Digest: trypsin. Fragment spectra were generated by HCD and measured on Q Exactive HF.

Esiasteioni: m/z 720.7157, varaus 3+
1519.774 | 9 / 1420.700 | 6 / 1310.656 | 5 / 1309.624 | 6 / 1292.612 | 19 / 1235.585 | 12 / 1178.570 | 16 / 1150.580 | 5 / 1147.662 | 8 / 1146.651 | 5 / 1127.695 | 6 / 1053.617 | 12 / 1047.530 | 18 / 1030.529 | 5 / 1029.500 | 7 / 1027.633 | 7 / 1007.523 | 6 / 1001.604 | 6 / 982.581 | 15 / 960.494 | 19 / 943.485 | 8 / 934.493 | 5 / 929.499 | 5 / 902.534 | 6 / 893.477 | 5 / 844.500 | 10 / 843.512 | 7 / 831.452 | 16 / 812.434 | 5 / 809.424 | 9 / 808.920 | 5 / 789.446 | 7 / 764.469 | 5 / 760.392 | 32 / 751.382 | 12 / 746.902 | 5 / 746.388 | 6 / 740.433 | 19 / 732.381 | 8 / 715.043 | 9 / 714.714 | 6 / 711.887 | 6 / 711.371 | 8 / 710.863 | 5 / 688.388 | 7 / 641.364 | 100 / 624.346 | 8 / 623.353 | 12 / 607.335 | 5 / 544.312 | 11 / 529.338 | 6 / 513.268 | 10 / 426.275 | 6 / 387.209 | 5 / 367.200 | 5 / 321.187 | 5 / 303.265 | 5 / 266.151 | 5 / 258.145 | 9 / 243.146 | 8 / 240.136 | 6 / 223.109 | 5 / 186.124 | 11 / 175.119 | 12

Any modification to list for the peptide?
No, there is none to report.

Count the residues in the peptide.
The peptide is 19 residues long.

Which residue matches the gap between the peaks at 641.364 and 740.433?
The match is valine (V): gap 99.069, residue mass 99.068.

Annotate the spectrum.
- 544.312: y5
- 641.364: y6
- 321.187: y6²⁺
- 740.433: y7
- 982.581: y10
- 732.381: b5
- 831.452: b6
- 960.494: b7
- 1047.530: b8
- 1178.570: b9
- 1235.585: b10
- 1292.612: b11
- 1420.700: b12
- 710.863: b12²⁺
- 1519.774: b13
- 760.392: b13²⁺
- 808.920: b14²⁺
- 943.485: b17²⁺
- 1007.523: b18²⁺
- 258.145: y2-NH3
- 623.353: y6-H2O
- 624.346: y6-NH3
- 243.146: b2-H2O
- 1029.500: b8-H2O
- 751.382: b13-H2O²⁺
- 934.493: b17-H2O²⁺
- 1150.580: a9
- 714.714: p-H2O³⁺
- 715.043: p-NH3³⁺
- 186.124: int. GK
- 266.151: int. PPA
- 367.200: int. PPAT
- 711.371: b12²⁺+i
- 809.424: b14²⁺+i

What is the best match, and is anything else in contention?
FLREWVESMGGKVPPATQK
Estimated probability: 99%